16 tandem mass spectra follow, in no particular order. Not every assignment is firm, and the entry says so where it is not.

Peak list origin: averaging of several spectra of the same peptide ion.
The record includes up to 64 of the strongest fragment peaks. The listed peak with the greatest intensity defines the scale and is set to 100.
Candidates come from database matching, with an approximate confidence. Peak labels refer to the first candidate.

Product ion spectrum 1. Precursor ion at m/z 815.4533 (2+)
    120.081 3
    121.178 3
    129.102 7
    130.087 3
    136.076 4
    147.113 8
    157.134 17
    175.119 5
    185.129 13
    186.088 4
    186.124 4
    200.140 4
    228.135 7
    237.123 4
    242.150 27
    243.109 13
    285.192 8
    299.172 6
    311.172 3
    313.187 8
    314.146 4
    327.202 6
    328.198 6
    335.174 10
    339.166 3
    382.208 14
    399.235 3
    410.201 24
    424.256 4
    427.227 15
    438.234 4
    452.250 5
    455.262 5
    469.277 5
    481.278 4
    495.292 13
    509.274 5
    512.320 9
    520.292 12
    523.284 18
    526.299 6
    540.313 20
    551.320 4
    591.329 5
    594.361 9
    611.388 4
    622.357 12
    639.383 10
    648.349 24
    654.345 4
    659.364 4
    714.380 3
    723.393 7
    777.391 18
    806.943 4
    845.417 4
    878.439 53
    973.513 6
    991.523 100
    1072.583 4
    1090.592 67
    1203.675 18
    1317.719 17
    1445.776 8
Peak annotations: y3 (335.17), y5 (520.29), y6 (591.33), y7 (648.35), y8 (777.39), y9 (878.44), y10 (991.52), y11 (1090.59), y12 (1203.68), y13 (1317.72), y13^2 (659.36), y15 (1445.78), y15^2 (723.39), b2 (185.13), b3 (242.15), b4 (313.19), b5 (427.23), b6 (540.31), b7 (639.38), y2-H2O (186.12), y10-H2O (973.51), y11-H2O (1072.58), y15-H2O^2 (714.38), b5-NH3 (410.20), b6-NH3 (523.28), b7-NH3 (622.36), a2 (157.13), a4 (285.19), a5 (399.24), a6 (512.32), a7 (611.39), parent-NH3^2 (806.94), internal-AN (186.09), internal-AK (200.14), internal-NL (228.14), internal-GAN (243.11), internal-ANL (299.17), internal-NLV (327.20)
Ranking:
1. ALGANLVLTEGAKGMKG | 99%
Bond coverage: 12 of 16

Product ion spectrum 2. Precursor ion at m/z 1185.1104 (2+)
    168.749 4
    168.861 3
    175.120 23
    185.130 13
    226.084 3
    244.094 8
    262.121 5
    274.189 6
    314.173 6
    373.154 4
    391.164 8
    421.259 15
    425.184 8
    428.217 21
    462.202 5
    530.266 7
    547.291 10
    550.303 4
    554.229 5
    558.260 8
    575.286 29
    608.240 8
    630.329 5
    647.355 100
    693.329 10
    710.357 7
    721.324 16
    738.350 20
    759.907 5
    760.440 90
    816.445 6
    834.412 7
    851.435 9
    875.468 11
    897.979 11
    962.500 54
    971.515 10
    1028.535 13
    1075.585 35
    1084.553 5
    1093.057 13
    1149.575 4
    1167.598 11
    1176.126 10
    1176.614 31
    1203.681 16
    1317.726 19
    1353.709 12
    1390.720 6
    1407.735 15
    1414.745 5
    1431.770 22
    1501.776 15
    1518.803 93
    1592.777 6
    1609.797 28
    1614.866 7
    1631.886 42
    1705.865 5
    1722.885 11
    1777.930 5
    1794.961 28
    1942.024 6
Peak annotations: y1 (175.12), y2 (274.19), y3 (421.26), y4 (550.30), y5 (647.36), y6 (760.44), y7 (875.47), y8 (962.50), y9 (1075.59), y10 (1203.68), y11 (1317.73), y12 (1431.77), y13 (1518.80), y13^2 (759.91), y14 (1631.89), y14^2 (816.45), y15 (1794.96), y15^2 (897.98), y16 (1942.02), y16^2 (971.52), y17^2 (1028.54), y18^2 (1093.06), b2 (185.13), b3 (314.17), b4 (428.22), b5 (575.29), b6 (738.35), b7 (851.44), b12 (1407.74), b14 (1609.80), b15 (1722.89), y5-NH3 (630.33), y12-NH3 (1414.75), y13-NH3 (1501.78), y14-NH3 (1614.87), y15-NH3 (1777.93), y18-NH3^2 (1084.55), b5-NH3 (558.26), b6-NH3 (721.32), b7-NH3 (834.41), b12-NH3 (1390.72), b14-NH3 (1592.78), b15-NH3 (1705.87), a5 (547.29), a6 (710.36), parent-NH3^2 (1176.61), internal-EN-H2O (226.08), internal-EN (244.09), internal-NF (262.12), internal-ENF-H2O (373.15), internal-ENF (391.16), internal-NFY (425.18), internal-ENFY (554.23)
Ranking:
1. AIENFYISNNKISDIPEFVR | 99%
Bond coverage: 18 of 19

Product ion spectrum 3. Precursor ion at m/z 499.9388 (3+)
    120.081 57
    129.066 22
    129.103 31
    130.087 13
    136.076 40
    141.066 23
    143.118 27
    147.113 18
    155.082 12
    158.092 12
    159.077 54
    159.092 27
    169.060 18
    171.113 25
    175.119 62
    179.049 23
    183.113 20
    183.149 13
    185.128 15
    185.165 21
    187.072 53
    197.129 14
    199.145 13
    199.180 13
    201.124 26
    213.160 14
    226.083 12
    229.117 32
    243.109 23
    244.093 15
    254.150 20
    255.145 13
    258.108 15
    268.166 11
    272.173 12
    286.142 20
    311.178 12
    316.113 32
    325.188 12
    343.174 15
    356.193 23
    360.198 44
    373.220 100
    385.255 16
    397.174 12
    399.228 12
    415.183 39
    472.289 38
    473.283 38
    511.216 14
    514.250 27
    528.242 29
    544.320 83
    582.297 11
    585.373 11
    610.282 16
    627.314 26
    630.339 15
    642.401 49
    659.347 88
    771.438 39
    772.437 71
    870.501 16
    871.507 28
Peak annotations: y1 (175.12), y3 (360.20), y4 (473.28), y5 (544.32), y6 (659.35), y7 (772.44), y8 (871.51), b2 (187.07), b3 (286.14), b5 (528.24), b6 (627.31), y1-NH3 (158.09), y3-NH3 (343.17), b2-H2O (169.06), b5-NH3 (511.22), b6-NH3 (610.28), a2 (159.08), internal-VLDA (399.23)
Ranking:
1. ADVNQVVLDALNAR | 99%
Bond coverage: 10 of 13

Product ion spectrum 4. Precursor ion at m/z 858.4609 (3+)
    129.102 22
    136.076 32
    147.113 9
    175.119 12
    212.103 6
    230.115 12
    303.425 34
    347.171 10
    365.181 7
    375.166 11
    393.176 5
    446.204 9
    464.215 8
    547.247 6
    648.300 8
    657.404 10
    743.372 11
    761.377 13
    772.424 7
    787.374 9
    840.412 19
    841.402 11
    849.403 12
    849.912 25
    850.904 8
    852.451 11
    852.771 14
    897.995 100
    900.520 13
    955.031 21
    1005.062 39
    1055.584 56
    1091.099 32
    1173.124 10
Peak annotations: y1 (175.12), y6 (657.40), y7 (772.42), y8 (900.52), y17^2 (898.00), y19^2 (1005.06), y20^2 (1055.58), y21^2 (1091.10), b3 (230.12), b4 (393.18), b5 (464.22), b3-H2O (212.10), b4-H2O (375.17), b5-H2O (446.20), b6-H2O (547.25), b7-H2O (648.30), b8-H2O (761.38), a4 (365.18), parent-H2O^3 (852.45), imm(Y) (136.08)
Ranking:
1. AGTYATTLPAGREGVIN[Deamidated]KDINGVVR | 90%
Bond coverage: 9 of 24

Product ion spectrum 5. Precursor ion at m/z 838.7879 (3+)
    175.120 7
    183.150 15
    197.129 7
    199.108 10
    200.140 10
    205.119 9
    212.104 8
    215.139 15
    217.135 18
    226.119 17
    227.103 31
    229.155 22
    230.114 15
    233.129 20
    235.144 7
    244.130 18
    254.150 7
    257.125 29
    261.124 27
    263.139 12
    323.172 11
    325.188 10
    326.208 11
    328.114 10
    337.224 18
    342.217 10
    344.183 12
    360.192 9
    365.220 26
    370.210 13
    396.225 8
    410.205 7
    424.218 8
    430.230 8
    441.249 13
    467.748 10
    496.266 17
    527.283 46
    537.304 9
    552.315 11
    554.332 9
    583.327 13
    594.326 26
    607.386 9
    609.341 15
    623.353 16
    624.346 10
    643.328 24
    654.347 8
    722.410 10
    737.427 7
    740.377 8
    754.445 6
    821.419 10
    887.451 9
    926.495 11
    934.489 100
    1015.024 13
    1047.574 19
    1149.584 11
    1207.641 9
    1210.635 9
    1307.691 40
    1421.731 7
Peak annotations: y5 (607.39), y6 (722.41), y8 (934.49), y8^2 (467.75), y9 (1047.57), y10 (1210.64), y11 (1307.69), y11^2 (654.35), y12 (1421.73), b3 (257.13), b4 (370.21), b5 (441.25), b6 (554.33), b8 (754.45), b5-NH3 (424.22), b6-NH3 (537.30), b7-H2O (623.35), b8-NH3 (737.43), a4 (342.22), internal-LNP (325.19), internal-PDD (328.11), b7-H2O isotope (624.35)
Ranking:
1. AANIALSLPELNPYIPDDFSLIK | 99%
Bond coverage: 12 of 22

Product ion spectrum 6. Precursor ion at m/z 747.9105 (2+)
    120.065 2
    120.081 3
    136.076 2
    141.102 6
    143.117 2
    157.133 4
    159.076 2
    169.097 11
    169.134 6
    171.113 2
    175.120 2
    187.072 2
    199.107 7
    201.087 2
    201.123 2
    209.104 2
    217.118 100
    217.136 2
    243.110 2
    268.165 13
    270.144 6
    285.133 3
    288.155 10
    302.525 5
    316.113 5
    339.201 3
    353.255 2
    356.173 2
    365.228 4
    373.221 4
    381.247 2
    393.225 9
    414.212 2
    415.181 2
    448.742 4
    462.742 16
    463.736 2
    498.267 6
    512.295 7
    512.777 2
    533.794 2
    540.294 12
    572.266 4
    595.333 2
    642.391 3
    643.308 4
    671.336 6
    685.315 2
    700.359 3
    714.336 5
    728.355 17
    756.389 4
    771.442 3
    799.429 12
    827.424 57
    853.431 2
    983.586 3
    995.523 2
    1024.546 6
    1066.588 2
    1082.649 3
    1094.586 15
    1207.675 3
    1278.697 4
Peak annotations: y1 (120.07), y2 (217.12), y3 (288.16), b4 (393.23), b5 (540.29), b6 (671.34), b7 (728.36), b8 (827.42), b8^2 (414.21), b9^2 (462.74), b11 (1094.59), b12 (1207.68), b13 (1278.70), y2-H2O (199.11), y3-H2O (270.14), b12-H2O^2 (595.33), a2 (157.13), a4 (365.23), a5 (512.30), a7 (700.36), a8 (799.43), a11 (1066.59), internal-AP-CO (141.10), internal-VA-CO (143.12), internal-AP (169.10), internal-VA (171.11), internal-AH (209.10), internal-PVA (268.17), internal-HF (285.13), internal-AHF (356.17), internal-PVAI (381.25), imm(F) (120.08)
Ranking:
1. ALAHFMGVPVAIAPT | 99%
Bond coverage: 10 of 14

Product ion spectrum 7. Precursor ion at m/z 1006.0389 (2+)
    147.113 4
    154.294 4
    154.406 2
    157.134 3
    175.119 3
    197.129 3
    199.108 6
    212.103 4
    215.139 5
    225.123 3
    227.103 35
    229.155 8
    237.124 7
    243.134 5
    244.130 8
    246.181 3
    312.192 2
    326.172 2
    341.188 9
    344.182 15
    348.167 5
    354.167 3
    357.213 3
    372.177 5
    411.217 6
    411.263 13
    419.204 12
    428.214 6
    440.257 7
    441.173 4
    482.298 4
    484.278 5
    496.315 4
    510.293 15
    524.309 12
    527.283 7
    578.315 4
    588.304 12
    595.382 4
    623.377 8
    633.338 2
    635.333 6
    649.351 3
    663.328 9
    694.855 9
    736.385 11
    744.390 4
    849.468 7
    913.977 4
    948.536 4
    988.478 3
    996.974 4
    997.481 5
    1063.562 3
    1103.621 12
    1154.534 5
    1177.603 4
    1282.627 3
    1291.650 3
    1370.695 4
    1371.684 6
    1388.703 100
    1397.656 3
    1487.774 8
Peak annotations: y1 (147.11), y2 (246.18), y6 (578.32), y7 (649.35), y8 (736.39), y9 (849.47), y12 (1177.60), y13 (1291.65), y14 (1388.70), y14^2 (694.86), y15 (1487.77), y15^2 (744.39), y18^2 (913.98), b5 (524.31), b6 (623.38), y2-NH3 (229.16), y14-H2O (1370.70), y14-NH3 (1371.68), a2 (157.13), a5 (496.32), a6 (595.38), internal-VP (197.13), internal-PE-CO (199.11), internal-PN (212.10), internal-EL-CO (215.14), internal-EL-H2O (225.12), internal-PE (227.10), internal-EL (243.13), internal-PNND (441.17)
Ranking:
1. AIPELVPNNDVISASASSVK | 99%
Bond coverage: 11 of 19

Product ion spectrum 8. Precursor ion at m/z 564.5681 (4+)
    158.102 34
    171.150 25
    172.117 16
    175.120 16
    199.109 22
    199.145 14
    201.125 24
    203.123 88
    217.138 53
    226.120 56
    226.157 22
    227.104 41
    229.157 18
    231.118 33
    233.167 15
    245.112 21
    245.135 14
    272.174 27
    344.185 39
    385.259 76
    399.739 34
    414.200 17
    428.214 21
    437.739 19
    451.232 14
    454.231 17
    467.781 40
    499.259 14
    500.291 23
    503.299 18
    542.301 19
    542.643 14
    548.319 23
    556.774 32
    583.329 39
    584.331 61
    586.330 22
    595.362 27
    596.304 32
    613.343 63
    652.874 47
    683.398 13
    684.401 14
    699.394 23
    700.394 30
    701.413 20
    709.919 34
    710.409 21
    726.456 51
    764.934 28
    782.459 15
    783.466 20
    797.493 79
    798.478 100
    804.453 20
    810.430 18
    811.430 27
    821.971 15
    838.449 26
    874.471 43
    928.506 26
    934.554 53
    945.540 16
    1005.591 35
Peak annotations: y1 (175.12), y2 (272.17), y3 (385.26), y4 (500.29), y6 (726.46), y7 (797.49), y8 (934.55), y8^2 (467.78), y9 (1005.59), y9^2 (503.30), y11^2 (595.36), y12^2 (652.87), b5 (542.30), b8 (838.45), y14-NH3^2 (764.93), b6-NH3 (596.30), internal-DLNA (414.20), internal-QLDA (428.21), internal-PQLD (454.23)
Ranking:
1. AKDLNAPQLDALAHALLDIPR | 99%
Bond coverage: 12 of 20

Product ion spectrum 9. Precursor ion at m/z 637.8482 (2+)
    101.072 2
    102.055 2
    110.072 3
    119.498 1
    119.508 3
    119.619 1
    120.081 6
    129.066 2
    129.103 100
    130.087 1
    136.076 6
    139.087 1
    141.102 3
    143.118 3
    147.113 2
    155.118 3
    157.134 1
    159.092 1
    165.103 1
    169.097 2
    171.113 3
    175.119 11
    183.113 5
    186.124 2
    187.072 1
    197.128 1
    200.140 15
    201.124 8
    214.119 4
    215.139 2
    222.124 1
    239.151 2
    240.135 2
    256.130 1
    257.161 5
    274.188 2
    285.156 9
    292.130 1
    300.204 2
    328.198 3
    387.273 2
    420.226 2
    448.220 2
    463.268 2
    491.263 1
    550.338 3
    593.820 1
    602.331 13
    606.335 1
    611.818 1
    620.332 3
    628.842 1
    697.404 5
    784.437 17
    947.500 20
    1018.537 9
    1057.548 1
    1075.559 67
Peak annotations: y1 (175.12), y2 (274.19), y3 (387.27), y4 (550.34), y5 (697.40), y6 (784.44), y7 (947.50), y8 (1018.54), y9 (1075.56), y10^2 (602.33), b2 (200.14), b3 (257.16), b4 (328.20), b5 (491.26), y9-H2O (1057.55), y10-NH3^2 (593.82), b2-NH3 (183.11), b3-H2O (239.15), b3-NH3 (240.14), a4 (300.20), a5 (463.27), parent-H2O^2 (628.84), internal-GA-CO (101.07), internal-GA (129.07), internal-KG (186.12), internal-GAY (292.13), internal-KGAY (420.23), imm(F) (120.08), imm(Y) (136.08)
Ranking:
1. AKGAYSFYIVR | 99%
Bond coverage: 10 of 10

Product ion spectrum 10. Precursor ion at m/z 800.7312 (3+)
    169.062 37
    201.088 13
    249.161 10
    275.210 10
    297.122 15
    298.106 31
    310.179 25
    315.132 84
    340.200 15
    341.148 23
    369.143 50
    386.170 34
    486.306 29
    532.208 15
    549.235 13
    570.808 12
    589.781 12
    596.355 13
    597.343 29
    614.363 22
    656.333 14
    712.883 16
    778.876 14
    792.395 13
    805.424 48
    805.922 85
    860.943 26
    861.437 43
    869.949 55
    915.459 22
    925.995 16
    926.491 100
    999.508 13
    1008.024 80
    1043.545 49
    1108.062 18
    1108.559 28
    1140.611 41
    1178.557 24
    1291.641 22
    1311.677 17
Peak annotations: y2 (275.21), y4 (486.31), y5 (614.36), y8 (915.46), y10 (1140.61), y10^2 (570.81), y12 (1311.68), y13^2 (712.88), y15^2 (805.42), y16^2 (869.95), y17^2 (926.49), y18^2 (1008.02), y20^2 (1108.06), b3 (315.13), b4 (386.17), b5 (549.24), y5-NH3 (597.34), y16-H2O^2 (860.94), y16-NH3^2 (861.44), y18-NH3^2 (999.51), b2-NH3 (169.06), b3-H2O (297.12), b3-NH3 (298.11), b4-NH3 (369.14), b5-NH3 (532.21), internal-EA (201.09), internal-NPK (340.20), internal-DQP (341.15), y15^2 isotope (805.92), y20^2 isotope (1108.56)
Ranking:
1. ANEAYLQ[Deamidated]GQLGNPKGEDQPNKK | 45%
2. ANEAYLQGQ[Deamidated]LGNPKGEDQPNKK | 40%
3. ANEAYLQGQLGN[Deamidated]PKGEDQPNKK | 15%
The site of the modification is ambiguous.

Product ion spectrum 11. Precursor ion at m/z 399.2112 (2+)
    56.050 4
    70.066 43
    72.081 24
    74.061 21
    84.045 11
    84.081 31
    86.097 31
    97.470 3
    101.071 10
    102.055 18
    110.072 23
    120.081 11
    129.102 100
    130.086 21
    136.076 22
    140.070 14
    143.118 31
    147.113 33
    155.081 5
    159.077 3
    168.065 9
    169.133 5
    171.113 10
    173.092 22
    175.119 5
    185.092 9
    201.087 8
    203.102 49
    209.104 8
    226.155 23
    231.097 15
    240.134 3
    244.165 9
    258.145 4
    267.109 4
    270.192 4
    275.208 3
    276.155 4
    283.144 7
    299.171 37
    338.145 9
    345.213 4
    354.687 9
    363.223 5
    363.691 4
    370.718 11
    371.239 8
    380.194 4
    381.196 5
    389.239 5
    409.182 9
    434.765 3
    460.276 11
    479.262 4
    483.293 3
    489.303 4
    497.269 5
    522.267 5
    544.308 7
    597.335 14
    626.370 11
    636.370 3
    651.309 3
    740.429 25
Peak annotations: y1 (147.11), y2 (276.16), y3 (389.24), y4 (460.28), y5 (597.34), y5^2 (299.17), y6^2 (363.69), b2 (201.09), b3 (338.15), b4 (409.18), b5 (522.27), b6 (651.31), y1-H2O (129.10), y1-NH3 (130.09), y2-H2O (258.15), y6-H2O^2 (354.69), a2 (173.09), imm(E-H2O) (84.05), imm(K-NH3) (84.08), imm(L/I) (86.10), imm(E) (102.06), imm(H) (110.07)
Ranking:
1. AEHALEK | 99%
Bond coverage: 6 of 6

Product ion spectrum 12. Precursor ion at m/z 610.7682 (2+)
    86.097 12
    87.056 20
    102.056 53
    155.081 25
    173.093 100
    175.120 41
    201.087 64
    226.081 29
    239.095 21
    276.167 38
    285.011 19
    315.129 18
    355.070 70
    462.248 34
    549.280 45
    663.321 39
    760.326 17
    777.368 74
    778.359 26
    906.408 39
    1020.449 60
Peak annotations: y1 (175.12), y2 (276.17), y3 (462.25), y4 (549.28), y5 (663.32), y6 (777.37), y7 (906.41), y8 (1020.45), b2 (201.09), b3 (315.13), a2 (173.09), imm(N) (87.06), imm(E) (102.06), y6 isotope (778.36)
Ranking:
1. AENENNSWTR | 99%
Bond coverage: 8 of 9

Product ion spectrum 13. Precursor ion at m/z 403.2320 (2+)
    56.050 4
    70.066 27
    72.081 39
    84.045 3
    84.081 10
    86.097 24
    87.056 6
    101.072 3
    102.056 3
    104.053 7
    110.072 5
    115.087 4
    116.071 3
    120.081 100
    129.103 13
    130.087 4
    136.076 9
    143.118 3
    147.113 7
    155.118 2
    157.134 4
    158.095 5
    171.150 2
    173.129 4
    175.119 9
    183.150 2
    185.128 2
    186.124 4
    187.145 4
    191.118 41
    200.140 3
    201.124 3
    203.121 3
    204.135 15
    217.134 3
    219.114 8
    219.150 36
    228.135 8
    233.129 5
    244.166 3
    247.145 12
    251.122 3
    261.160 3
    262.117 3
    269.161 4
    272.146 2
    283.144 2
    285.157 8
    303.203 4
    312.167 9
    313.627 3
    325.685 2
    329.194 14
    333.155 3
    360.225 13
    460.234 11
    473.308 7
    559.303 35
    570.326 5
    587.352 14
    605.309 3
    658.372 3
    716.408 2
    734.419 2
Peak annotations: y1 (147.11), y2 (204.14), y3 (303.20), y4 (360.23), y5 (473.31), y6 (587.35), y7 (734.42), b2 (219.11), b3 (333.16), y1-H2O (129.10), y1-NH3 (130.09), y2-H2O (186.12), y6-NH3 (570.33), a2 (191.12), internal-NL-CO (200.14), internal-NL (228.14), internal-FN (262.12), internal-NLG (285.16), imm(V) (72.08), imm(K-NH3) (84.08), imm(L/I) (86.10), imm(N) (87.06), imm(F) (120.08)
Ranking:
1. AFNLGVGK | 99%
Bond coverage: 7 of 7

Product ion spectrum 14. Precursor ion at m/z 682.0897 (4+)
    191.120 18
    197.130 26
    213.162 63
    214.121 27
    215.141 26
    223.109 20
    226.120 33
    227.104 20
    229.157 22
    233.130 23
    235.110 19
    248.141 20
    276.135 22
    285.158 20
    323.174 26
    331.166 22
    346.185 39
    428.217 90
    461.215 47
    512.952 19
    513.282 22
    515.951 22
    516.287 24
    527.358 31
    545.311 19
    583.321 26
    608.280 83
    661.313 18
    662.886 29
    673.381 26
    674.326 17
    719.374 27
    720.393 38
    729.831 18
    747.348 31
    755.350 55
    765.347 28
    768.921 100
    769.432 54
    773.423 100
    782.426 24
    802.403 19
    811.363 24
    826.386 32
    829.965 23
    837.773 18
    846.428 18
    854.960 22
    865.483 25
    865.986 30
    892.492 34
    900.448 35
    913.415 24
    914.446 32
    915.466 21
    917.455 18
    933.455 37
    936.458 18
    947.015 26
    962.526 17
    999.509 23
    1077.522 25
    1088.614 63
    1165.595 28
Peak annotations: y3 (346.19), y4 (461.22), y5 (608.28), y6 (755.35), y7 (826.39), y8 (913.42)
Ranking:
1. AIAAVFHKGENPLVDSYSAFFDNGR | 90%
Bond coverage: 6 of 24

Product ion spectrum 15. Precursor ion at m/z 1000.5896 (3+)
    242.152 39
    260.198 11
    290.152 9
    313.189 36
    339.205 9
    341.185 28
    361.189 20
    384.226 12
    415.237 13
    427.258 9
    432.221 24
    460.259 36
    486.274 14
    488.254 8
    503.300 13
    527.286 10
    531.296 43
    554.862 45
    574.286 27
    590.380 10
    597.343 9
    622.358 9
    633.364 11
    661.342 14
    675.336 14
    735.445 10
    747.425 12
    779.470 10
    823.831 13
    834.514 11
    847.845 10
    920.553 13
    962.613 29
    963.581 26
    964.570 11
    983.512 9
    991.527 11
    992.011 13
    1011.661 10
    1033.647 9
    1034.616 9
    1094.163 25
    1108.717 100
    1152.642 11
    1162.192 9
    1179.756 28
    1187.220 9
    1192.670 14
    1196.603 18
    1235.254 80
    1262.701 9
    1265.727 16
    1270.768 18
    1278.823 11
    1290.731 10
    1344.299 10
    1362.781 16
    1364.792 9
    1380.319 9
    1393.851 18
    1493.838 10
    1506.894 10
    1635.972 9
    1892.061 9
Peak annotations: y2 (260.20), y9 (1011.66), y10 (1108.72), y10^2 (554.86), y11 (1179.76), y11^2 (590.38), y12 (1278.82), y13 (1393.85), y15 (1635.97), y20^2 (1094.16), y23^2 (1235.25), y24^2 (1270.77), y25^2 (1344.30), b3 (242.15), b4 (313.19), b5 (460.26), b6 (531.30), b12 (1152.64), b13 (1265.73), b13^2 (633.36), b14 (1364.79), b15 (1493.84), b15^2 (747.43), b19 (1892.06), b11-H2O^2 (503.30), internal-AFA (290.15), internal-PGKPLE (622.36)
Ranking:
1. AAVAFAPGKPLEIVEIDVAPPKKGEVLIK | 99%
Bond coverage: 15 of 28

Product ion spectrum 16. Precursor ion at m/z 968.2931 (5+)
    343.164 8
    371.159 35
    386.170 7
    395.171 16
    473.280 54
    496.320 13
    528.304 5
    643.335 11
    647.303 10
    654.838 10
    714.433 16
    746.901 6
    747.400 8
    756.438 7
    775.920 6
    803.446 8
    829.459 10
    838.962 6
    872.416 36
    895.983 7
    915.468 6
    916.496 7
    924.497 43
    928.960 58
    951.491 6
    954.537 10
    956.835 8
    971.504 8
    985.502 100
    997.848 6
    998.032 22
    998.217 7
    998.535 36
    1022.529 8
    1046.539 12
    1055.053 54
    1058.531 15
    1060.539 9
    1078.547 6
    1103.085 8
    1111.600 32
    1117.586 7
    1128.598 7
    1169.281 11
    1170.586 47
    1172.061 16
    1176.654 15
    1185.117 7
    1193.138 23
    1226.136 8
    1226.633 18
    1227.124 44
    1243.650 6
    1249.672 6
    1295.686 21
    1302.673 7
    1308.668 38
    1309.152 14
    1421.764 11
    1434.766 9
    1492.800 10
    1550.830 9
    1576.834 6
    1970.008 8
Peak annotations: y6 (714.43), y7 (829.46), y9 (1058.53), y11 (1308.67), y11^2 (654.84), y12 (1421.76), y13 (1492.80), y13^2 (746.90), y14^2 (803.45), y15^2 (838.96), y16^2 (895.98), y17^2 (924.50), y18^2 (998.03), y19^2 (1055.05), y20^2 (1111.60), y21^2 (1193.14), y22^2 (1249.67), y26^3 (956.84), b4 (395.17), b15^2 (872.42), b16^2 (928.96), b17 (1970.01), b17^2 (985.50), b21^2 (1170.59), b22^2 (1227.12), y19-NH3^2 (1046.54), y20-NH3^2 (1103.09), internal-LND (343.16), internal-PSGE (371.16), internal-PSGELY (647.30), y13^2 isotope (747.40), y18^2 isotope (998.54)
Ranking:
1. ADHAPHVEIERLEMDIIPSGELYLNFGNALALHLNDDGIQLQR | 90%
Bond coverage: 19 of 42

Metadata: This sample is of Escherichia coli origin. The fragmentation method was HCD.